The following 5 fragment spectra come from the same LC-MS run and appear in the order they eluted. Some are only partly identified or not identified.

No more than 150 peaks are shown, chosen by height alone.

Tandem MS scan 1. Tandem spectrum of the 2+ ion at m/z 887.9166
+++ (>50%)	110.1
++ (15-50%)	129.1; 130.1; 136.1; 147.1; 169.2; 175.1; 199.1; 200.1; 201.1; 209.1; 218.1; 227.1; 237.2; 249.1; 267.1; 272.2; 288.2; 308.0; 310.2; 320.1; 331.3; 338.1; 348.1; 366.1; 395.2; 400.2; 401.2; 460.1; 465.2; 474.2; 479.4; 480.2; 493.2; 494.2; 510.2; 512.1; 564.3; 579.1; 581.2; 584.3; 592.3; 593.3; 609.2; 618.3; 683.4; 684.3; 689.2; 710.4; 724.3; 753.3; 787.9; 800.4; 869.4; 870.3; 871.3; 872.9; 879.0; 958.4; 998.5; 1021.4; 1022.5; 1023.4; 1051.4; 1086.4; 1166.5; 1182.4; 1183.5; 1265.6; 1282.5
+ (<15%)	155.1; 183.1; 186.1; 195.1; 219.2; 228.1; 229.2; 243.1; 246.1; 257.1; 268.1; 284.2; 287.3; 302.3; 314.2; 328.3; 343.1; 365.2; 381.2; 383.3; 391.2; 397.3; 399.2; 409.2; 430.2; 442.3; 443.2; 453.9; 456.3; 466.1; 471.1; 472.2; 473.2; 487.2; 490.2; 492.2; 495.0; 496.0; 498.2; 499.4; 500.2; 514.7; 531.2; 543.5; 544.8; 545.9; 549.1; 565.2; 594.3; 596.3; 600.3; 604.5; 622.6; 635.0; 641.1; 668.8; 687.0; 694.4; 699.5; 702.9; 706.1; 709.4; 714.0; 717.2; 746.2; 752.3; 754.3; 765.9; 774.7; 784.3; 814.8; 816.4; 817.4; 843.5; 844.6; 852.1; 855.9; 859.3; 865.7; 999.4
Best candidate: (+26.02)-SSHGDVDYAQASAELAK
ID confidence: 85%
Close rivals: other, 15%
Labelled peaks:
110.1 Imm-H
129.1 y1-H2O
136.1 Imm-Y
147.1 y1
183.1 b2-H2O
201.1 b2
218.1 y2
310.2 a3
314.2 y3-NH3
320.1 b3-H2O
331.3 y3
338.1 b3
395.2 b4
442.3 y4-H2O
492.2 b5-H2O
510.2 b5
531.2 y5
600.3 y6-H2O
609.2 b6
618.3 y6
724.3 b7
787.9 y15++
800.4 y8-NH3
817.4 y8
869.4 b8-H2O
879.0 parent-H2O++
958.4 b9
1086.4 b10
1265.6 y12

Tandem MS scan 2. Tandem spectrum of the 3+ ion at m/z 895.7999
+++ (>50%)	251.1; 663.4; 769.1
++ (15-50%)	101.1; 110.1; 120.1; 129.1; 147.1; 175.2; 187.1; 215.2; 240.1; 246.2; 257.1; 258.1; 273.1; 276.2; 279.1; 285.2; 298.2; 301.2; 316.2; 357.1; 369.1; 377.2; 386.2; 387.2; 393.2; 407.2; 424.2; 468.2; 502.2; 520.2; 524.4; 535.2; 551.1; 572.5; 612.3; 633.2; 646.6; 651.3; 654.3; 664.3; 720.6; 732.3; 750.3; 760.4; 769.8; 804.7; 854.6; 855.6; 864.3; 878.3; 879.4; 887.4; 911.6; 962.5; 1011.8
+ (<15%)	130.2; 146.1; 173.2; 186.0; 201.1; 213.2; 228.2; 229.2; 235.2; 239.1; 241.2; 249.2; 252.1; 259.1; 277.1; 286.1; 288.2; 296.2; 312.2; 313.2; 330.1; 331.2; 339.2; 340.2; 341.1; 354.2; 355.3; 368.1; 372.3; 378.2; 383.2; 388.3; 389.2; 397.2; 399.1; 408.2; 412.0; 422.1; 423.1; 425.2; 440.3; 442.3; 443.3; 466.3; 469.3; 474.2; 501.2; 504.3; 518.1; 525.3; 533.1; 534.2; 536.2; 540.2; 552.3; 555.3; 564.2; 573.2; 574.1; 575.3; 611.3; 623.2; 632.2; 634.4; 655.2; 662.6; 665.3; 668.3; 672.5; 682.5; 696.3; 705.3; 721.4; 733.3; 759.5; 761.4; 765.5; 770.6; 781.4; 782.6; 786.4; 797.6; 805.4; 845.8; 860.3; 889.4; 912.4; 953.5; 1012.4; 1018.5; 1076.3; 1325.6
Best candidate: MFQQEVTITAPN(+0.98)GLHTRPAAQFVK
ID confidence: 95%
Labelled peaks:
110.1 Imm-H
120.1 Imm-F
147.1 y1
246.2 y2
251.1 a2
279.1 b2
393.2 y3
407.2 b3
504.3 y4-NH3
535.2 b4
663.4 y6
720.6 y13++
760.4 y7
761.4 y7 M+1
769.1 y14++
804.7 y15++
864.3 b7
911.6 y17++
962.5 y18++
1076.3 y20++

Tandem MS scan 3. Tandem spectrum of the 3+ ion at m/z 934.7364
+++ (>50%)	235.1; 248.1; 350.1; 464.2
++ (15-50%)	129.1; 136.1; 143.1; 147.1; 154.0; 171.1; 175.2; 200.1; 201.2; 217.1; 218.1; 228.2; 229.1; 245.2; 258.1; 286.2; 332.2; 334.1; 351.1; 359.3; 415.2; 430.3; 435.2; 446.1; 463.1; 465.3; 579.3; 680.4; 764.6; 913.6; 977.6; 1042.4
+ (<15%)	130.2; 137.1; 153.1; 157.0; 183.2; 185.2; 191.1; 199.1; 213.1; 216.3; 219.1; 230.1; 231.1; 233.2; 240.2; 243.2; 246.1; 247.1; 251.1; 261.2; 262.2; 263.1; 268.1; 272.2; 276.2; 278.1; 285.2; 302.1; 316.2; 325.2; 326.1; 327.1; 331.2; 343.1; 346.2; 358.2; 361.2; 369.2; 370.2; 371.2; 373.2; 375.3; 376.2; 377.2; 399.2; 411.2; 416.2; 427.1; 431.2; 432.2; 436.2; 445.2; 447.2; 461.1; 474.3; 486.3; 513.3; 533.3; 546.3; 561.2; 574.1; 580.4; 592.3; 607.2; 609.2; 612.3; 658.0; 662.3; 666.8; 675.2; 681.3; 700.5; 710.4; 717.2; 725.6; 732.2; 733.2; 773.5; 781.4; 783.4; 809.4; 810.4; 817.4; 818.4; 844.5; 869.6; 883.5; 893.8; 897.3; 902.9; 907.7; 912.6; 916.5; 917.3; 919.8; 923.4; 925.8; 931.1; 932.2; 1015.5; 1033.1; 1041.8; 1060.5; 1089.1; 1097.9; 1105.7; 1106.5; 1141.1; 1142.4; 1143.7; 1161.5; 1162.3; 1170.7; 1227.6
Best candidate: SM(+15.99)DLEQEC(+57.02)ETLREELNETN(+0.98)SETK
ID confidence: 95%
Labelled peaks:
129.1 y1-H2O
147.1 y1
231.1 y2-NH3
235.1 b2
248.1 y2
350.1 b3
351.1 b3 M+1
377.2 y3
445.2 b4-H2O
463.1 b4
464.2 y4
465.3 y4 M+1
561.2 y5-H2O
579.3 y5
580.4 y5 M+1
592.3 b5
662.3 y6-H2O
680.4 y6
681.3 y6 M+1
809.4 y7
923.4 y8
977.6 y16++
1170.7 y19++

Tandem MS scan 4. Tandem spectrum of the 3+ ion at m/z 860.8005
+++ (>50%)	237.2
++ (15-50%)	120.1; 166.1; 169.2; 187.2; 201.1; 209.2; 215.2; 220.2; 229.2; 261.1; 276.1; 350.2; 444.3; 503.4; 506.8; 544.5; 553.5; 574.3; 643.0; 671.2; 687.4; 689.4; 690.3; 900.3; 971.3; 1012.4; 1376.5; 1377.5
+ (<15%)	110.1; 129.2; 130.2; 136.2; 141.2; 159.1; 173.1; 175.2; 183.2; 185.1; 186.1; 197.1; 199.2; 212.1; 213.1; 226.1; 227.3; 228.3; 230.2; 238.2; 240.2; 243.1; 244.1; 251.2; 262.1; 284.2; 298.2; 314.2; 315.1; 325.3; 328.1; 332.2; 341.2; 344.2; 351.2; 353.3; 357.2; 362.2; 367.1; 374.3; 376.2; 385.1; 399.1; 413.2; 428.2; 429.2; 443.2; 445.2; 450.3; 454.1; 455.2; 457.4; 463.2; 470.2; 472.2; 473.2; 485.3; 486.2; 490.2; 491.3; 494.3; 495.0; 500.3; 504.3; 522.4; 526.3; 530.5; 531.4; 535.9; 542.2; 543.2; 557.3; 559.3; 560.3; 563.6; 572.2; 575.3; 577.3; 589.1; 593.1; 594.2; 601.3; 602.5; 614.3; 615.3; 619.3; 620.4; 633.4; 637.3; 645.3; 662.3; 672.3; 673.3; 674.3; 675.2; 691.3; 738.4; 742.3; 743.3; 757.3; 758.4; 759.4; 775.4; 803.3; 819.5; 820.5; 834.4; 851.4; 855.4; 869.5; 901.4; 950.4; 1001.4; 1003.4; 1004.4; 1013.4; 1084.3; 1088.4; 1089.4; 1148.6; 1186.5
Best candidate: VHIINLEK(+57.02)TVPMFNEALAELNK
ID confidence: 75%
Close rivals: other, 25%
Labelled peaks:
110.1 Imm-H
120.1 Imm-F
237.2 b2
244.1 y2-NH3
261.1 y2
332.2 b3-H2O
344.2 y6++
350.2 b3
351.2 b3 M+1
357.2 y3-NH3
374.3 y3
463.2 b4
544.5 b9-H2O++
553.5 b9++
557.3 y5-NH3
559.3 b5-H2O
560.3 b5-NH3
574.3 y5
575.3 y5 M+1
577.3 b5
687.4 y6
690.3 b6
691.3 b6 M+1
738.4 y13++
758.4 y7
759.4 y7 M+1
819.5 b7
869.5 y8-H2O
1001.4 y9
1148.6 y10

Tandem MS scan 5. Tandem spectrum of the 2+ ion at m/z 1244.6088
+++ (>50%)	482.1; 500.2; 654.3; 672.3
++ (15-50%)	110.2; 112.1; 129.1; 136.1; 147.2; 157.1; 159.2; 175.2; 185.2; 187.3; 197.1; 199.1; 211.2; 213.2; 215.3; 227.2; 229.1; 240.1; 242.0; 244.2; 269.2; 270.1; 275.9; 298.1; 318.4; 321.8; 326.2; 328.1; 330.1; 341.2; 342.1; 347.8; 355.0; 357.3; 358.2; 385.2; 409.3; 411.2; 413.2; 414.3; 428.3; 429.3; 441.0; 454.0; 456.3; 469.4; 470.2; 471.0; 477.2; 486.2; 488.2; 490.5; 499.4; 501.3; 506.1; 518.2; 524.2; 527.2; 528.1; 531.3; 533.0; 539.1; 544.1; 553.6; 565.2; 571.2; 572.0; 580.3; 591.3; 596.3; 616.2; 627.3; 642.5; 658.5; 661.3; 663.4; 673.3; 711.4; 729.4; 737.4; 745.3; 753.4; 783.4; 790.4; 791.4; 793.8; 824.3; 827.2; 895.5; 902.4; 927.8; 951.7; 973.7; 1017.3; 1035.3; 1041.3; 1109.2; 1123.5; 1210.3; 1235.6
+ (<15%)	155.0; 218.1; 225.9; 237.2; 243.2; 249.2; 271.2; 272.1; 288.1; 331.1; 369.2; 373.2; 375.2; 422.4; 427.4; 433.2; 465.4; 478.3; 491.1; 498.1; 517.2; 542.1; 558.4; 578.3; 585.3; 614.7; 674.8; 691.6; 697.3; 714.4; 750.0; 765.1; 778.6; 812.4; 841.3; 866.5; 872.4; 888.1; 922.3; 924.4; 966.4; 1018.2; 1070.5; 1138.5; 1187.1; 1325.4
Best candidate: (+26.02)-VSDTAATVTGYADTTIALDNSTFK
ID confidence: 90%
Labelled peaks:
129.1 y1-H2O
136.1 Imm-Y
147.2 y1
185.2 a2
213.2 b2
328.1 b3
411.2 b4-H2O
429.3 b4
482.1 y4
500.2 b5
501.3 b5 M+1
571.2 b6
572.0 b6 M+1
596.3 y5
654.3 b7-H2O
672.3 b7
673.3 b7 M+1
711.4 y6
753.4 b8-H2O
824.3 y7
872.4 b9
895.5 y8
1235.6 parent-H2O++

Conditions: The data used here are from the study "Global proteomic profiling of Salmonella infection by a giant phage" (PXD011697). Organism: Salmonella phage SPN3US. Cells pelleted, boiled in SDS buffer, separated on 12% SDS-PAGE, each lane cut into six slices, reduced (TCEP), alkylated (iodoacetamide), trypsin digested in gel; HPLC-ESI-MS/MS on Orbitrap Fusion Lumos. Sample details: material: cells; medium: M9CA medium with glucose. The proteins were cleaved with trypsin. Instrument: Orbitrap Fusion Lumos. Low-resolution MS/MS; allow 0.5 m/z on fragment masses.